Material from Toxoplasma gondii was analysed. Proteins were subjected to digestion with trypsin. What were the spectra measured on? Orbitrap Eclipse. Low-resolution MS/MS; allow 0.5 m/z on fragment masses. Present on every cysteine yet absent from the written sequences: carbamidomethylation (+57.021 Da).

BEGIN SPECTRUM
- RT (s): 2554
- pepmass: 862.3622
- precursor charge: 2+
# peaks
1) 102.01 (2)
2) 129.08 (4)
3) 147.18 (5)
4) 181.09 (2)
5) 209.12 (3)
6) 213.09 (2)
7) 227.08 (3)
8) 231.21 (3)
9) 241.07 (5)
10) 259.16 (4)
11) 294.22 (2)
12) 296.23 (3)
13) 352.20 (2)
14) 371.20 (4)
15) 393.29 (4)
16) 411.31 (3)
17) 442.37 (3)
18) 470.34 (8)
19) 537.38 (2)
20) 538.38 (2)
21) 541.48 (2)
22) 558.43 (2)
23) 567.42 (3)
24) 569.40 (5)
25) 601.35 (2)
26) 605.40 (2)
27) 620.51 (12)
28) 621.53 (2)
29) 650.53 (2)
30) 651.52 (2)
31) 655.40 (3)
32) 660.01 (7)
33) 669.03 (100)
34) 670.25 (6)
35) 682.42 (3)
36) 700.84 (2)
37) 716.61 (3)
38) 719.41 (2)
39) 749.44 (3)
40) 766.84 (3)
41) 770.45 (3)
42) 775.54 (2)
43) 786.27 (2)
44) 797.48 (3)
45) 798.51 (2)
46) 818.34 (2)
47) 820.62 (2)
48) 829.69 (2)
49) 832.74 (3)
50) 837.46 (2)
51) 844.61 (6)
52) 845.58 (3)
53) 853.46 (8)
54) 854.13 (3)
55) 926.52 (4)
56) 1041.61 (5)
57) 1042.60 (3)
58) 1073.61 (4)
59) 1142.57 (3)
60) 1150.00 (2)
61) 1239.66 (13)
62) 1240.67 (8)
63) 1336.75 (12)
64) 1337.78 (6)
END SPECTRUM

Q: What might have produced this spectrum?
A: EEEPPTDEDDFSSVK [confident]

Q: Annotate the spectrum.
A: y1 at 147.18, a2 at 231.21, b2 at 259.16, y5 at 567.42, y11²⁺ at 620.51, a6 at 655.40, y12²⁺ at 669.03, y6 at 682.42, a7 at 770.45, y7 at 797.48, precursor-H2O²⁺ at 853.46, y8 at 926.52, y9 at 1041.61, y10 at 1142.57, y11 at 1239.66, y11+i at 1240.67, y12 at 1336.75, y12+i at 1337.78

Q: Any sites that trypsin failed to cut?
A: The peptide contains none.

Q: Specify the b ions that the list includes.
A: b2.

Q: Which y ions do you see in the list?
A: y1, y5, y6, y7, y8, y9, y10, y11 and y12.

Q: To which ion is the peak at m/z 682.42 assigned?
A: Peak m/z 682.42 -> y6: the last 6 residues (DFSSVK), charge 1+.